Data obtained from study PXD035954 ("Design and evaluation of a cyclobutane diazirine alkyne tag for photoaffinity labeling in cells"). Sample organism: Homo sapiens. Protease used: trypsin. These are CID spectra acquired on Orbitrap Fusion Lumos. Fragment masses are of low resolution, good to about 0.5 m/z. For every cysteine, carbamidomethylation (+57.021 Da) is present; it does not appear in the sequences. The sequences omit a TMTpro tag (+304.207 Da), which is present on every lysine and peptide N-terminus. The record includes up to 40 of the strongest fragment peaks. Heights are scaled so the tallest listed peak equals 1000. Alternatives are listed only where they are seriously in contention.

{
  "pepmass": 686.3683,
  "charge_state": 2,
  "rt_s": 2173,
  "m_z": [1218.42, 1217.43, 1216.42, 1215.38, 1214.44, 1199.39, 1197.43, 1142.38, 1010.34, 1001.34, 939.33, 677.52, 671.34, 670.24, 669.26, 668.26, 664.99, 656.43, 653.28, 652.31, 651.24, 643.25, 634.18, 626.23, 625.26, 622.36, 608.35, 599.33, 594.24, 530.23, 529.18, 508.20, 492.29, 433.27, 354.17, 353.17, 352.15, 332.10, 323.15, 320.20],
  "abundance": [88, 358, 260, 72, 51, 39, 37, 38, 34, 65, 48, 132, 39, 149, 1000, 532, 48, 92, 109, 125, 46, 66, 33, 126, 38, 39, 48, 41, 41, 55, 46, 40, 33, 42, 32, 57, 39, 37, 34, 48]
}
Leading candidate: GAGAESSHPVR
P(correct): 0.90
Modifications: only the fixed ones; Error: -0.5 ppm; Matched intensity: 11%; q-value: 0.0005; Species: Homo sapiens
Marked peaks: 353.17 -> y3-H2O+, 433.27 -> b2+, 508.20 -> y4+, 677.52 -> prec-H2O++, 939.33 -> y9+, 1001.34 -> b8+, 1010.34 -> y10+, 1197.43 -> b10+